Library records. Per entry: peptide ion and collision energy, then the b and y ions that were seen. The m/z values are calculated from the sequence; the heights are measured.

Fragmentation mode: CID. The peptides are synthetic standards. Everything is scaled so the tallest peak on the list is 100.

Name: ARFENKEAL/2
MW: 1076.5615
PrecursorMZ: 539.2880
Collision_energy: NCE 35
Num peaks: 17
203.139 9 y2
228.146 9 b2
332.182 4 y3
373.701 14 b6^2
375.214 5 b3
425.719 4 y7^2
438.222 96 b7^2
460.277 38 y4
473.741 100 b8^2
503.769 4 y8^2
504.257 43 b4
574.320 18 y5
618.299 38 b5
746.394 70 b6
850.430 7 y7
875.437 24 b7
946.474 1 b8

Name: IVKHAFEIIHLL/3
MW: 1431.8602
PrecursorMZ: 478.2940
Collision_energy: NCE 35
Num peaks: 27
191.626 1 y3^2
213.160 6 b2
245.186 6 y2
275.179 1 b5^2
304.710 1 y5^2
348.713 11 b6^2
382.245 6 y3
413.235 30 b7^2
442.766 6 y7^2
469.777 6 b8^2
495.329 9 y4
526.319 6 b9^2
546.814 12 y9^2
549.351 5 b5
594.848 100 b10^2
608.413 12 y5
610.861 50 y10^2
651.390 25 b11^2
660.395 26 y11^2
696.419 1 b6
737.456 16 y6
825.462 4 b7
884.524 3 y7
938.546 1 b8
955.561 2 y8
1051.630 1 b9
1092.620 2 y9

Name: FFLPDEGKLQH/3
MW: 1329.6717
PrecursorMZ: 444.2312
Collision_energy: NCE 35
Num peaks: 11
156.077 2 y1
291.672 5 y5^2
295.144 29 b2
356.193 6 y6^2
397.219 1 y3
408.228 7 b3
413.706 2 y7^2
462.233 46 y8^2
518.775 100 y9^2
592.309 27 y10^2
711.378 1 y6

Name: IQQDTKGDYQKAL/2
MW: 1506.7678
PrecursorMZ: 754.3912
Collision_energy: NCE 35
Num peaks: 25
242.150 9 b2
331.234 7 y3
370.208 4 b3
459.293 3 y4
485.235 8 b4
525.249 2 b9^2
569.791 2 y10^2
586.283 4 b5
589.278 4 b10^2
622.356 15 y5
633.820 14 y11^2
653.325 23 b11^2
688.844 100 b12^2
697.849 16 y12^2
714.378 5 b6
737.383 17 y6
771.400 2 b7
794.404 9 y7
886.427 24 b8
922.499 5 y8
1023.547 17 y9
1049.490 12 b9
1138.574 7 y10
1177.548 24 b10
1266.632 9 y11

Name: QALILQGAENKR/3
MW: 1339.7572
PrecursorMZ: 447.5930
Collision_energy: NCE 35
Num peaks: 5
337.683 11 y6^2
401.712 21 y7^2
458.254 100 y8^2
514.796 32 y9^2
571.338 26 y10^2

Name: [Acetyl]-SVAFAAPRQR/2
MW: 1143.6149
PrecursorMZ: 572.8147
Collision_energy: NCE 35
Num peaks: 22
175.119 17 y1
229.118 42 b2
300.155 100 b3
303.178 19 y2
314.188 20 y5^2
349.706 11 y6^2
421.730 2 b8^2
423.241 27 y7^2
447.224 53 b4
459.279 50 y3
485.759 7 b9^2
508.293 25 y9^2
518.261 42 b5
556.331 80 y4
589.298 6 b6
627.369 26 y5
686.351 1 b7
698.406 36 y6
842.452 17 b8
845.474 22 y7
916.511 10 y8
970.510 32 b9